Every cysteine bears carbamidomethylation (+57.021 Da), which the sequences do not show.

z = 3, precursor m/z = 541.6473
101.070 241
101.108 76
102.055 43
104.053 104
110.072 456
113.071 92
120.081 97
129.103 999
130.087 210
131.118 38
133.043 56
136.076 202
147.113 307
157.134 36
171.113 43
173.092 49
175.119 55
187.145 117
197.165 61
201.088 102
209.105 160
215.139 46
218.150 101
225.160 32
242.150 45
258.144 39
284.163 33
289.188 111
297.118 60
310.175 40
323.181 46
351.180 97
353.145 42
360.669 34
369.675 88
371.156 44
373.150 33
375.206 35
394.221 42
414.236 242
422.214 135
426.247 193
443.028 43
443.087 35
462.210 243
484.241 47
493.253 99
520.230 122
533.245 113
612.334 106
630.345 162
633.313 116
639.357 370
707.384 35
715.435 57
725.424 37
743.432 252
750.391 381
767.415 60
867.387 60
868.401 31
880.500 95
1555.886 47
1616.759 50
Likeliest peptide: KIAESTLLQGGVHAAK, 99%
Mods: none
Formula: C71H123N21O22
Calculated mass: 1621.9152 Da
Bonds covered: 8 of 15
Protein match: Paraslipin (FUT82_15250, A0A0B7GXI6)
Residues: 252-267
Stretches of unproven order: K1-T6, G10-V12
Labelled peaks:
101.070 241 imm(Q)
101.108 76 a1+
102.055 43 imm(E)
104.053 104 unknown
110.072 456 imm(H)
113.071 92 unknown
120.081 97 unknown
129.103 999 y1-H2O+
130.087 210 y1-NH3+
131.118 38 unknown
133.043 56 unknown
136.076 202 unknown
147.113 307 y1+
157.134 36 unknown
171.113 43 unknown
173.092 49 unknown
175.119 55 unknown
187.145 117 unknown
197.165 61 unknown
201.088 102 unknown
209.105 160 unknown
215.139 46 unknown
218.150 101 y2+
225.160 32 b2-NH3+
242.150 45 unknown
258.144 39 unknown
284.163 33 unknown
289.188 111 y3+
297.118 60 unknown
310.175 40 unknown
323.181 46 unknown
351.180 97 GGVH internal
353.145 42 unknown
360.669 34 unknown
369.675 88 unknown
371.156 44 unknown
373.150 33 unknown
375.206 35 unknown
394.221 42 unknown
414.236 242 unknown
422.214 135 unknown
426.247 193 y4+
443.028 43 unknown
443.087 35 unknown
462.210 243 unknown
484.241 47 unknown
493.253 99 unknown
520.230 122 unknown
533.245 113 unknown
612.334 106 b6-H2O+
630.345 162 b6+
633.313 116 unknown
639.357 370 y7+
707.384 35 unknown
715.435 57 a7+
725.424 37 b7-H2O+
743.432 252 b7+
750.391 381 y8-NH3+
767.415 60 y8+
867.387 60 unknown
868.401 31 unknown
880.500 95 y9+
1555.886 47 unknown
1616.759 50 unknown

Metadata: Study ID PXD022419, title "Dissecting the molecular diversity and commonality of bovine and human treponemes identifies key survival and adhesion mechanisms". Sample details: material: cell pellet. Proteins were digested with trypsin. The spectra were recorded on Q Exactive.